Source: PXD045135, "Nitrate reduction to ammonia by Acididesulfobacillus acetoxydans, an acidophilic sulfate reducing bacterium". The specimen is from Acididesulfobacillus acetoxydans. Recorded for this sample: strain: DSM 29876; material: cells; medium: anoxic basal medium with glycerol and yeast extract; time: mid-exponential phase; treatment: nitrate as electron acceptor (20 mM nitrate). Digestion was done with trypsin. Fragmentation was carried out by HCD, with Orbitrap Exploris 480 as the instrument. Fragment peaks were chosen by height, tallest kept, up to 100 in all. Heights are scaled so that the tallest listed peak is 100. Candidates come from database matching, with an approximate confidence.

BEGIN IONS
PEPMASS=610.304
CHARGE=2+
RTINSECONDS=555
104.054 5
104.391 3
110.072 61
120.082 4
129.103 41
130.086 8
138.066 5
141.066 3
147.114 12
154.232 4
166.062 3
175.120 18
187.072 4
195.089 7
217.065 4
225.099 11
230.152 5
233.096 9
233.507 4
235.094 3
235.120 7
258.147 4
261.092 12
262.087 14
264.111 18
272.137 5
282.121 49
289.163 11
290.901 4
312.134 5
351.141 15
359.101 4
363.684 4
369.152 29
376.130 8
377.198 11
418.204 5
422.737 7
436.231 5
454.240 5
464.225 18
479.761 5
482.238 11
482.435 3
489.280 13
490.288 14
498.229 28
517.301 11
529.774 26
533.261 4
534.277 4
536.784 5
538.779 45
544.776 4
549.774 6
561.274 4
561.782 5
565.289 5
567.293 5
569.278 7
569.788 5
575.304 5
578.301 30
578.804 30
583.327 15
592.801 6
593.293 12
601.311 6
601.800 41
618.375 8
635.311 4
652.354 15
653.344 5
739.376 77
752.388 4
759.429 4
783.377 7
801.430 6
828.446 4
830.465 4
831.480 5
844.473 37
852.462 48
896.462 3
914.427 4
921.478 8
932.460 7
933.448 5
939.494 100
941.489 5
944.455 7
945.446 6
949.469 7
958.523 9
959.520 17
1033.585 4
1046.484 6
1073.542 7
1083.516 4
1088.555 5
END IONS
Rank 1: M[Oxidation]NNPEKLAMR
Chance of being right: 0.90
Modifications: oxidation on M1; Calculated monoisotopic mass: 1218.5849 Da; Share of listed intensity explained: 18%; Bond coverage: 8 of 9; Species: Acididesulfobacillus acetoxydans
Marked peaks: 104.05: immonium M, 175.12: y1, 262.09: b2, 312.13: b3-CH4SO, 359.10: b3-NH3, 376.13: b3, 377.20: y3, 422.74: y7(2+), 479.76: y8(2+), 490.29: y4, 536.78: y9(2+), 578.30: parent-CH4SO(2+), 578.80: parent-CH4SO(2+) 13C, 618.38: y5, 844.47: y7, 914.43: b8, 941.49: y8-NH3, 958.52: y8